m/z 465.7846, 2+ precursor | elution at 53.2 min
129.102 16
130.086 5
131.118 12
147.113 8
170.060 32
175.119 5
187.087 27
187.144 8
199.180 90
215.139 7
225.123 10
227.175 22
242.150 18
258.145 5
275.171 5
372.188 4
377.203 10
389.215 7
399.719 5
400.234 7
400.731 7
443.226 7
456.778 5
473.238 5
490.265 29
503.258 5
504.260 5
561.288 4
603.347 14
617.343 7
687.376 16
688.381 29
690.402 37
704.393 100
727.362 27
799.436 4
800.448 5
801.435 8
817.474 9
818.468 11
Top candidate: IITITNQK, 99%
Formula: C41H75N11O13; Intensity explained: 56%; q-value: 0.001
Peak assignments:
  129.102 y1-H2O
  130.086 y1-NH3
  147.113 y1
  187.144 int. IT-CO
  199.180 a2
  215.139 int. IT
  227.175 b2
  258.145 y2-NH3
  275.171 y2
  372.188 y3-NH3
  389.215 y3
  400.234 y7-H2O++
  400.731 y7-NH3++
  456.778 parent-H2O++
  473.238 y4-NH3
  490.265 y4
  603.347 y5
  704.393 y6
  800.448 y7-NH3
  817.474 y7

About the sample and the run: Cleaved with trypsin. Measured on Orbitrap Fusion.